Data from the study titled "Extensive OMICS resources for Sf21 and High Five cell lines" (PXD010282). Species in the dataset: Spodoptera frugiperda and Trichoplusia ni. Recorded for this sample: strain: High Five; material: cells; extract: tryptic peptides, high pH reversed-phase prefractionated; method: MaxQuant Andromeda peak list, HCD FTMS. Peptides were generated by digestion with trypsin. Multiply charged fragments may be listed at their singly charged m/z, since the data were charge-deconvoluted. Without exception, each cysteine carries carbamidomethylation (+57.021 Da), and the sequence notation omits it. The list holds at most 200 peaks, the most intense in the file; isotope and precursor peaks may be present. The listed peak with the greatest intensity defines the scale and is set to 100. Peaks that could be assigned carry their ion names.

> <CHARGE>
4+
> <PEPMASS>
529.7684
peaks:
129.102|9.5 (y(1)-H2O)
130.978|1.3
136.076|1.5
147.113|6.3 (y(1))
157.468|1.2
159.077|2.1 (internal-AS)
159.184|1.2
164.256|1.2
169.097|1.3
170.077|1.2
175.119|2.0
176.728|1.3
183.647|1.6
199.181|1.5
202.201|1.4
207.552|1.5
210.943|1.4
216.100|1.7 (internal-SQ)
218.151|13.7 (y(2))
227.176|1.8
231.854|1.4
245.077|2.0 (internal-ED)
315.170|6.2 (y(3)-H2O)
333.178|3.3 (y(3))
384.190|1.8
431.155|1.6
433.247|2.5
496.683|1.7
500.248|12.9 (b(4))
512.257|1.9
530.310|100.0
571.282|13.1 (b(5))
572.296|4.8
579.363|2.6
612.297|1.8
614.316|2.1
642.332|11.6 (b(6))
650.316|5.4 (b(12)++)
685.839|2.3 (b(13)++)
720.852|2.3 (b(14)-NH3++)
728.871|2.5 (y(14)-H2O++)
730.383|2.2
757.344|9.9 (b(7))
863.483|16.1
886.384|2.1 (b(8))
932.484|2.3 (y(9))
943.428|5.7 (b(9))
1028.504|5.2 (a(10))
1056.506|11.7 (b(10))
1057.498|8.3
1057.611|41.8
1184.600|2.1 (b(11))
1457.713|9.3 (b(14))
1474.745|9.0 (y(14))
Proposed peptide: RVEDAADEGIKN(+0.98)ASQVVDAK
Estimated confidence: near certain, 98%
Molecular formula: C87H146N26O35 | Share of listed intensity explained: 42% | Bond coverage: 14 of 19 | Source protein: Perilipin-4-like isoform X1 (LOC113502218, A0A7E5WFK9) | Species: Trichoplusia ni | Observed mass: 2115.044 Da | Residues the ladder does not order: R1-D4, Q15-V17